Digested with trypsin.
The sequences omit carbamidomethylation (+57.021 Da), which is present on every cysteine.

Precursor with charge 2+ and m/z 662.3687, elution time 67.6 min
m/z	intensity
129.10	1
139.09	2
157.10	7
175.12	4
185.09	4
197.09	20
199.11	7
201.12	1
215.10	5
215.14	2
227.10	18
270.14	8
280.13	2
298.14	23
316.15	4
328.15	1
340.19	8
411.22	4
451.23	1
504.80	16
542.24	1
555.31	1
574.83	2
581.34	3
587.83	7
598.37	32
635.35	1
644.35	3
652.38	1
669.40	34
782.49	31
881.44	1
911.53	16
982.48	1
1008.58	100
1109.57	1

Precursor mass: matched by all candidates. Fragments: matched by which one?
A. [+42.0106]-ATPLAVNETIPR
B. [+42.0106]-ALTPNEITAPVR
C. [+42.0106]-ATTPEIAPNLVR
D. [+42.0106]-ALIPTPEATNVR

Final answer: C, [+42.0106]-ATTPEIAPNLVR.

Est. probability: 99%
Peak identities: 175.12 [y1]; 197.09 [b2-H2O]; 199.11 [internal TP]; 215.10 [b2]; 227.10 [internal PE]; 298.14 [b3-H2O]; 316.15 [b3]; 328.15 [internal TPE]; 340.19 [internal PEI]; 411.22 [internal PEIA]; 504.80 [y9++]; 542.24 [b5]; 555.31 [y10++]; 581.34 [y5-NH3]; 598.37 [y5]; 652.38 [y6-NH3]; 669.40 [y6]; 782.49 [y7]; 911.53 [y8]; 1008.58 [y9]